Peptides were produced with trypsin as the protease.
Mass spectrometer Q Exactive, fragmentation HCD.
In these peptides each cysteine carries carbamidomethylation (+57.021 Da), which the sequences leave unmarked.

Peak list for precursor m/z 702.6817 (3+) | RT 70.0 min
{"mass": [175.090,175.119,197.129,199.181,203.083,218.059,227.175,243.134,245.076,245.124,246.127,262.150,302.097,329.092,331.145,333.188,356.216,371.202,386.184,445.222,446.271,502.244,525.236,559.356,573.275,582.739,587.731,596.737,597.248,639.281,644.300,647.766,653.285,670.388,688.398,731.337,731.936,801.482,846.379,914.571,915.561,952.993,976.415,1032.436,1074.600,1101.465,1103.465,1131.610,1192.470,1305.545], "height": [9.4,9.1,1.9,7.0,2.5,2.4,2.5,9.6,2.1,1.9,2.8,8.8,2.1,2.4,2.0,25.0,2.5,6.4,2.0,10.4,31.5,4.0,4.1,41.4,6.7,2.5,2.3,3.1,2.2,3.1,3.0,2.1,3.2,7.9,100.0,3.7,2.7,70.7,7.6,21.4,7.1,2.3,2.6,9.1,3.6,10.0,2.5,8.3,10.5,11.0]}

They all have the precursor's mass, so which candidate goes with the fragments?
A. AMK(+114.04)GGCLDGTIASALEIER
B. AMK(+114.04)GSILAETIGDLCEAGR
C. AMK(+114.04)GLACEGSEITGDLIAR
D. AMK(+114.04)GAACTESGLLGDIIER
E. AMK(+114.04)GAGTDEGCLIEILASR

E. Matched b and y fragment ions: 4 for A, 4 for B, 6 for C, 6 for D and 21 for E.

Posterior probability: 99%
Fragment ions:
175.090 → a2+
175.119 → y1+
199.181 → int(LI-CO)
203.083 → b2+
218.059 → int(GC)
227.175 → int(LI)
243.134 → int(IE)
245.076 → int(DE)
245.124 → y2-NH3+
262.150 → y2+
302.097 → int(DEG)
331.145 → int(GCL)
333.188 → y3+
356.216 → int(LIE)
371.202 → int(K(+114.04)GA)
445.222 → b3+
446.271 → y4+
502.244 → b4+
559.356 → y5+
573.275 → b5+
587.731 → b11-H2O++
596.737 → b11++
653.285 → b12++
670.388 → y6-H2O+
688.398 → y6+
731.337 → b7+
801.482 → y7+
846.379 → b8+
914.571 → y8+
1032.436 → b10+
1074.600 → y9+
1131.610 → y10+
1192.470 → b11+
1305.545 → b12+